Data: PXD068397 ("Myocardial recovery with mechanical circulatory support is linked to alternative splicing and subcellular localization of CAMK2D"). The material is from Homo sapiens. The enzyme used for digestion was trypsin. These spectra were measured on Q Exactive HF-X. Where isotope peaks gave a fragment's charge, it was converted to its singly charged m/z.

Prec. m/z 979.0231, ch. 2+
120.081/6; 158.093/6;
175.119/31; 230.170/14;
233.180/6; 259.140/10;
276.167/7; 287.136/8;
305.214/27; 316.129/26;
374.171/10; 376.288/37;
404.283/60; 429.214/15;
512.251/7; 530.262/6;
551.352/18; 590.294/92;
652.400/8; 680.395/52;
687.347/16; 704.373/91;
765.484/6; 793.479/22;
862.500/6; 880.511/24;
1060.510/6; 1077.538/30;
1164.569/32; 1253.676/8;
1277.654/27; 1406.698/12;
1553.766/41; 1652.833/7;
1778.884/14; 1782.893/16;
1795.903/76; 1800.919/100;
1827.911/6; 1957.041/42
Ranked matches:
- (tmtpro)-VFEISPFEPW(diox)ITR: 85%
- another sequence or form: 15%
Modified residues: a TMTpro tag on the N-terminus and dioxidation on W10; Calculated mass: 1956.0318 Da; Matched intensity: 75%; Bonds covered: 8 of 12; From protein: NADH dehydrogenase [ubiquinone] 1 alpha subcomplex subunit 9, mitochondrial (NDUFA9, Q16795); Order not fixed by the main ion series: P6-E8, P9-I11
Assignments: 120.081 (Imm-F), 158.093 (y1-NH3), 175.119 (y1), 259.140 (y2-NH3), 276.167 (y2), 305.214 (intact tag), 316.129 (int(PW(diox))), 374.171 (int(PFE)), 376.288 (a1), 404.283 (b1), 429.214 (int(PW(diox)I)), 530.262 (y8-H2O^2), 551.352 (b2), 590.294 (y4-NH3), 652.400 (a3), 680.395 (b3), 687.347 (y5-NH3), 704.373 (y5), 765.484 (a4), 793.479 (b4), 862.500 (b5-H2O), 880.511 (b5), 1060.510 (y8-NH3), 1077.538 (y8), 1164.569 (y9), 1253.676 (b8), 1277.654 (y10), 1406.698 (y11), 1553.766 (y12), 1957.041 (precursor)